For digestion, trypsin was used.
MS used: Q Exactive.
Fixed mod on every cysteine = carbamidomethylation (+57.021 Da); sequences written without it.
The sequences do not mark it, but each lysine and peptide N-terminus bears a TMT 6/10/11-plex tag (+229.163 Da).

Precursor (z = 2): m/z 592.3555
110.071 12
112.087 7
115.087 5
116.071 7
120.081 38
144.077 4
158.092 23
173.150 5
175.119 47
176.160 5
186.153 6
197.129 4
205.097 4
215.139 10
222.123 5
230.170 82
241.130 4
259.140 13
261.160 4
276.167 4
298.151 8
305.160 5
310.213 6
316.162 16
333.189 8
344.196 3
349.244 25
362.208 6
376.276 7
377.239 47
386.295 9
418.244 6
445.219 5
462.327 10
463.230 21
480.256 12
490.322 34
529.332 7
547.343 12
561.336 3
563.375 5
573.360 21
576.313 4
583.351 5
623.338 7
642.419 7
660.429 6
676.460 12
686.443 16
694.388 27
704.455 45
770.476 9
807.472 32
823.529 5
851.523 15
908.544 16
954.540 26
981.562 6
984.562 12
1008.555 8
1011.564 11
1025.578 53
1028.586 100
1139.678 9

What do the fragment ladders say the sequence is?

A precursor at m/z 592.3555 with charge 2+ means a neutral mass of 1182.696 Da.

y series, C-terminal residue first, counted from water plus a proton (19.018):
y1 175.119: +156.101 = R
y2 276.167: +101.048 = T
y3 333.189: +57.022 = G
y4 480.256: +147.067 = F
y6 694.388: +214.132 = maybe L/I + T; order not shown
y7 807.472: +113.084 = L/I
The whole peptide (MH+) lies 376.23 above the last y ion, matching F with the terminal +229.16

b series | from N-terminus | start H+ (1.007):
b1 377.239: +376.232 = F with the terminal +229.16
b2 490.322: +113.083 = L/I
b4 704.455: +214.133 = maybe L/I + T; order not shown
b5 851.523: +147.068 = F
b6 908.544: +57.021 = G
Going from the last b ion to the whole peptide (MH+ minus water): 257.15 = maybe R + T; order not shown

Putting the steps together: FL<214.133>FGTR. This is not a full sequence. Leu and Ile weigh the same, so both are written L.

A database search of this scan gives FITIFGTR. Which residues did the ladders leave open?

214.133 = TI (calculated 214.132)
Calculated mass 1182.696 Da; observed 1182.696 Da.

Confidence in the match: very strong, 99%
Fragment assignments: imm(R-NH3) = 112.087, imm(F) = 120.081, y1-NH3+ = 158.092, y1+ = 175.119, internal IT-H2O = 197.129, internal FG = 205.097, internal IT = 215.139, tag ion = 230.170, y2-NH3+ = 259.140, internal IF = 261.160, y2+ = 276.167, y3-NH3+ = 316.162, y3+ = 333.189, internal TIF-H2O = 344.196, a1+ = 349.244, internal TIF = 362.208, b1+ = 377.239, a2+ = 462.327, y4-NH3+ = 463.230, y4+ = 480.256, b2+ = 490.322, a3+ = 563.375, b3-H2O+ = 573.360, y5-NH3+ = 576.313, prec-H2O++ = 583.351, a4+ = 676.460, b4-H2O+ = 686.443, y6+ = 694.388, b4+ = 704.455, y7+ = 807.472, a5+ = 823.529, b5+ = 851.523, b6+ = 908.544